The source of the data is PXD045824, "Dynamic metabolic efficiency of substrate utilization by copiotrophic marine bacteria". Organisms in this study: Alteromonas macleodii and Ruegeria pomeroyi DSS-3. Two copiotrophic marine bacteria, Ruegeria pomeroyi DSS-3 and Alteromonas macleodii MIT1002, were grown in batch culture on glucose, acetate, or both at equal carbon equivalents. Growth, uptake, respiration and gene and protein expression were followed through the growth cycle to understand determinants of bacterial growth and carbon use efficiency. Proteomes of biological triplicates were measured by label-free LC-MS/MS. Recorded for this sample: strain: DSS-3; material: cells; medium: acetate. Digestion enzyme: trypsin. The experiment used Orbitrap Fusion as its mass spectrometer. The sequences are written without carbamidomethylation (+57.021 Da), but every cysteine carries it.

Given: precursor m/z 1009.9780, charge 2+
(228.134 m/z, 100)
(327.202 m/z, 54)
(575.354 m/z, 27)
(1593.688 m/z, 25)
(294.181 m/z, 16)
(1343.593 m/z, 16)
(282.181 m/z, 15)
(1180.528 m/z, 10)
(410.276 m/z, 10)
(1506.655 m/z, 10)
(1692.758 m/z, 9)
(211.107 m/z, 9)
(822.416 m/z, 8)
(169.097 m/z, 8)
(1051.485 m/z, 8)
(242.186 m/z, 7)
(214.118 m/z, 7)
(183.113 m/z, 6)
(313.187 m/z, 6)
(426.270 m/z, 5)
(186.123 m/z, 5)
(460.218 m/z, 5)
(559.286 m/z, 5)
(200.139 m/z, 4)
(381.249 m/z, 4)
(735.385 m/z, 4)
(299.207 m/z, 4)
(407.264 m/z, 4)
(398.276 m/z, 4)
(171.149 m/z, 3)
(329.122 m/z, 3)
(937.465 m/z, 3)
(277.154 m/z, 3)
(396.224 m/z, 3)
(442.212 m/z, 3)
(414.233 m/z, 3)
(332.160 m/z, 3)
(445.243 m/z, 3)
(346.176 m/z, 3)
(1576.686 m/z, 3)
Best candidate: LNVVSYYENDSCPALKF, 99%
Mods: only the fixed ones
Molecular formula: C91H135N21O29S
Calculated monoisotopic mass: 2017.9455 Da
Precursor error: -2.0 ppm
Matched intensity: 90%
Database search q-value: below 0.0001
From protein: Sugar ABC transporter, periplasmic sugar-binding protein (SPO0379, Q5LXG2)
Location: 316-332
Stretches of unproven order: L1-N2, N9-D10, P13-A14, K16-F17
Explained peaks:
| m/z | ion |
|---|---|
| 169.097 | int. PA |
| 186.123 | int. NV-CO |
| 200.139 | a2 |
| 211.107 | b2-NH3 |
| 214.118 | int. NV |
| 228.134 | b2 |
| 242.186 | int. LK |
| 277.154 | y2-NH3 |
| 282.181 | int. PAL |
| 294.181 | y2 |
| 299.207 | a3 |
| 313.187 | int. NVV |
| 327.202 | b3 |
| 398.276 | a4 |
| 407.264 | y3 |
| 410.276 | int. PALK |
| 426.270 | b4 |
| 442.212 | int. CPAL |
| 460.218 | y8-H2O^2 |
| 575.354 | y5 |
| 735.385 | y6 |
| 822.416 | y7 |
| 1051.485 | y9 |
| 1180.528 | y10 |
| 1343.593 | y11 |
| 1506.655 | y12 |
| 1593.688 | y13 |
| 1692.758 | y14 |